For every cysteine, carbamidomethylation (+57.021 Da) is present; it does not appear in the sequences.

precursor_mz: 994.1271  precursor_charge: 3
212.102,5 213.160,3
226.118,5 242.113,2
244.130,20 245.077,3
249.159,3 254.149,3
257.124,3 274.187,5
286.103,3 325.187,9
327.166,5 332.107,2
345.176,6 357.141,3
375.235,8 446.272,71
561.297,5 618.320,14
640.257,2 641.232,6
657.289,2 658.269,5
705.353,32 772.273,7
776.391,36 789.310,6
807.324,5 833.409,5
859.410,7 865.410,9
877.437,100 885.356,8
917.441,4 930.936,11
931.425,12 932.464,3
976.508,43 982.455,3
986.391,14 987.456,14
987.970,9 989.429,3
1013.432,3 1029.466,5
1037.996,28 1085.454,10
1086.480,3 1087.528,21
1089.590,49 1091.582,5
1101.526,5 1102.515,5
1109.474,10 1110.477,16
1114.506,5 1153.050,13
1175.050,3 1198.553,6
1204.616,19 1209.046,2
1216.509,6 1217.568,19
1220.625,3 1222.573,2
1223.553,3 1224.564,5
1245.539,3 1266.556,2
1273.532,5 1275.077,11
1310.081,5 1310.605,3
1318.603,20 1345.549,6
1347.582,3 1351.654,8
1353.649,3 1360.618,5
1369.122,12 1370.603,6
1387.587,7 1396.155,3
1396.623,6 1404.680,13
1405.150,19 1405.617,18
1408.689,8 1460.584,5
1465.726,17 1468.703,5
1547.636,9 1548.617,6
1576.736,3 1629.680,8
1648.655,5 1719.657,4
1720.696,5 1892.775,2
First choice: no reliable match

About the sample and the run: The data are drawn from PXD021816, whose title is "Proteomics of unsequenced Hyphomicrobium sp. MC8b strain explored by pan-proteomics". The sample comes from Hyphomicrobium sp. MC8b. Experimental condition: strain: MC8b; material: cells; medium: mineral minimal medium; time: exponential phase; genome: PRJEB40967. Enzyme: trypsin. The instrument in this experiment was Q Exactive HF.